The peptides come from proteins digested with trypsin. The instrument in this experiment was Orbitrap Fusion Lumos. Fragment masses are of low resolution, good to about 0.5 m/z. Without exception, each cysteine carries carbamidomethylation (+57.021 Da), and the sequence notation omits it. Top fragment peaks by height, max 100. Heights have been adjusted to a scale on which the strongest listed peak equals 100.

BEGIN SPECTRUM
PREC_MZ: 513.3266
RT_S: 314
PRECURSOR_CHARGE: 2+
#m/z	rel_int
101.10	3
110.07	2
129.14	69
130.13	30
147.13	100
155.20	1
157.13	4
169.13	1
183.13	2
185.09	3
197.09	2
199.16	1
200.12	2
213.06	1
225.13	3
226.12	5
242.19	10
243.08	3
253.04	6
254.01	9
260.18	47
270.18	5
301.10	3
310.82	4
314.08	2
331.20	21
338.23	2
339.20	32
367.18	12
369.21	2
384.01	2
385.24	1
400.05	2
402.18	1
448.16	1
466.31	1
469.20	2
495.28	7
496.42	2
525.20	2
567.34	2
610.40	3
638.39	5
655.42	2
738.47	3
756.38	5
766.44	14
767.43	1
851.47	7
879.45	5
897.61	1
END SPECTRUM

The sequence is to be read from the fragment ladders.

The precursor is at m/z 513.3266, its charge is 2+, and its neutral mass is 1024.639 Da.

From a start of water plus a proton (19.018), the y ions read from the C-terminal end:
y1 147.13: +128.11 = K/Q
y2 260.18: +113.05 = L/I
y? 756.38: +496.20 = unidentified residues
Beyond the last y ion, up to the whole peptide (MH+): 269.27 = possibly L/I + R (order not shown)

b ladder from the N-terminus, baseline proton = 1.007:
b2 270.18: +269.17 = possibly L/I + R (order not shown)
b3 367.18: +97.00 = P
b4 466.31: +99.13 = V
b5 567.34: +101.03 = T
b6 638.39: +71.05 = A
b7 766.44: +128.05 = K/Q
b8 879.45: +113.01 = L/I
Last b ion to whole peptide (MH+, less water): 128.19 = K/Q

The steps fix [269.17]PVTA(K/Q)L(K/Q), where a mass stands for residues that they leave open. Read L as L or I.

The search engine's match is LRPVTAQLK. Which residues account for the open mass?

269.17: LR, 269.185 by calculation
Whole peptide: calculated 1024.639 Da, measured 1024.639.

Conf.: almost certain
Explained peaks: 147.13 (y1) | 129.14 (y1-H2O) | 260.18 (y2) | 339.20 (a3) | 766.44 (b7) | 367.18 (b3) | 242.19 (a2 or y2-H2O) | 851.47 (a8) | 253.04 (b2-NH3) | 756.38 (y7) | 270.18 (b2) | 879.45 (b8) | 638.39 (b6) | 610.40 (a6) | 567.34 (b5) | 466.31 (b4) | 767.43 (b7 M+1)